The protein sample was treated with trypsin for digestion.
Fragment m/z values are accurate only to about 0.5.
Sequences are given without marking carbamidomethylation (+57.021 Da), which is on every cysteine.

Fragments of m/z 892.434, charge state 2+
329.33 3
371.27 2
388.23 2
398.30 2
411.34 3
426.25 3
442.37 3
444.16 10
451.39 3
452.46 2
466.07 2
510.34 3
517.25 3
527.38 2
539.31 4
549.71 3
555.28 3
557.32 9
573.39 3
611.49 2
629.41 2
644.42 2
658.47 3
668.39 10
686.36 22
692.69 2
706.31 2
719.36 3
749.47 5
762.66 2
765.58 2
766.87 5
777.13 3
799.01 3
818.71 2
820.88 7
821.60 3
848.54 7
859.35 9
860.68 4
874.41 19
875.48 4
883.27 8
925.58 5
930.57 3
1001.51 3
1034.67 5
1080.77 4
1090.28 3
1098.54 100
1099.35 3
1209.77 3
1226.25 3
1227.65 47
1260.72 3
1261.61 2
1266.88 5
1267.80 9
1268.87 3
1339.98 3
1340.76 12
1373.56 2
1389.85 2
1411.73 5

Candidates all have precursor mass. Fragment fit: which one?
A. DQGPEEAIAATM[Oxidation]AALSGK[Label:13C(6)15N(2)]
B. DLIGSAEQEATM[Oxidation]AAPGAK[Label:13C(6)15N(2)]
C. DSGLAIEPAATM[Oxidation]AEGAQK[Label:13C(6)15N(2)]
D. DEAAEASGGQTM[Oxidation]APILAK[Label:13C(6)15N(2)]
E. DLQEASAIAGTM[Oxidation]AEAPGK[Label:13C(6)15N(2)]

Option C. Match counts for b and y ions: 3 for A, 6 for B, 18 for C, 4 for D and 3 for E.

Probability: 99%
Assignments:
- y4, 411.34
- y6, 611.49
- y8, 859.35
- y9, 930.57
- y10, 1001.51
- y11, 1098.54
- y12, 1227.65
- y13, 1340.76
- y14, 1411.73
- b5, 444.16
- b6, 557.32
- b7, 686.36
- b10, 925.58
- b14, 1373.56
- b5-H2O, 426.25
- b6-H2O, 539.31
- b7-H2O, 668.39
- a7, 658.47
- y11 13C, 1099.35